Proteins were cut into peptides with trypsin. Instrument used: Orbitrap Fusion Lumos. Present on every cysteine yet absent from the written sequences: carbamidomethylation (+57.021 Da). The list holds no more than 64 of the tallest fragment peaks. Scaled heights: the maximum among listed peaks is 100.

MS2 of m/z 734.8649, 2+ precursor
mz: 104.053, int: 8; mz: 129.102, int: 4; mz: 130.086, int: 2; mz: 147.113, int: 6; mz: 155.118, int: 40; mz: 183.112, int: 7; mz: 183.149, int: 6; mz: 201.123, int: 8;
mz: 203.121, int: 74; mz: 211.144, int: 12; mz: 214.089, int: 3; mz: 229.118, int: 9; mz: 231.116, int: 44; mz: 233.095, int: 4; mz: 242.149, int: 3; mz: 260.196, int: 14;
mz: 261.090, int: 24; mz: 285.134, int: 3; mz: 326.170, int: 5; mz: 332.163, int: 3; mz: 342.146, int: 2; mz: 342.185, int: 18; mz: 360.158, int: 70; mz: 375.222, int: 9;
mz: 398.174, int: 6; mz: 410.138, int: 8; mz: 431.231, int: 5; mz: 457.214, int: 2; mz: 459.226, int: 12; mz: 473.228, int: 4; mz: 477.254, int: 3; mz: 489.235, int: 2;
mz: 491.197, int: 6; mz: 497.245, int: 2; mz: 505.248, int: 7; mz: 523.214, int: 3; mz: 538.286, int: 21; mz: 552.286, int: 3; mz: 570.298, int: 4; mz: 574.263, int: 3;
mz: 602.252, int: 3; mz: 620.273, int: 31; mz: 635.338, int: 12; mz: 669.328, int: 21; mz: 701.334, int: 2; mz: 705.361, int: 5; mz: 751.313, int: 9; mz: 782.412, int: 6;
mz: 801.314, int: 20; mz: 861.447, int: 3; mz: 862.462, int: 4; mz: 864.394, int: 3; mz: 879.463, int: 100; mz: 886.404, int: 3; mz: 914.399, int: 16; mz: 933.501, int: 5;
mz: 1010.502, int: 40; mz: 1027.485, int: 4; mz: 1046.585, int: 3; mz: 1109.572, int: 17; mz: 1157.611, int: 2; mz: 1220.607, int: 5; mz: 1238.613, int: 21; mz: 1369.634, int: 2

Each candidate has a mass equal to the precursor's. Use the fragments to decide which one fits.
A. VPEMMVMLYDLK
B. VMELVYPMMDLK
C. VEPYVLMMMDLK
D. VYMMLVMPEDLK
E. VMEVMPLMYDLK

The answer is VMEVMPLMYDLK, option E. The number of matched b and y ions is 8 for A, 8 for B, 7 for C, 5 for D and 13 for E.

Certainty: 99%
Explained peaks: [(104.053, "immonium M"), (129.102, "y1-H2O+"), (130.086, "y1-NH3+"), (147.113, "y1+"), (183.149, "internal PL-CO"), (201.123, "internal EV-CO"), (203.121, "a2+"), (211.144, "internal PL"), (229.118, "internal EV"), (231.116, "b2+"), (233.095, "internal ME-CO"), (260.196, "y2+"), (261.090, "internal ME"), (332.163, "a3+"), (342.146, "b3-H2O+"), (342.185, "internal MPL"), (360.158, "b3+"), (375.222, "y3+"), (410.138, "internal MYD"), (431.231, "y7-H2O++"), (457.214, "internal EVMP"), (459.226, "b4+"), (491.197, "internal MEVM"), (497.245, "y8-NH3++"), (505.248, "internal PLMY"), (538.286, "y4+"), (620.273, "internal PLMYD"), (669.328, "y5+"), (782.412, "y6+"), (861.447, "y7-H2O+"), (879.463, "y7+"), (1010.502, "y8+"), (1109.572, "y9+"), (1220.607, "y10-H2O+"), (1238.613, "y10+")]
Looks chimeric with: HFTEDGNILQLANLPDLYK, charge 3, m/z 734.38; its peaks: b2+ 285.134, y5+ 635.338, b7+ 801.314, y7+ 862.462, b8+ 914.399, y8+ 933.501, b9+ 1027.485, y9+ 1046.585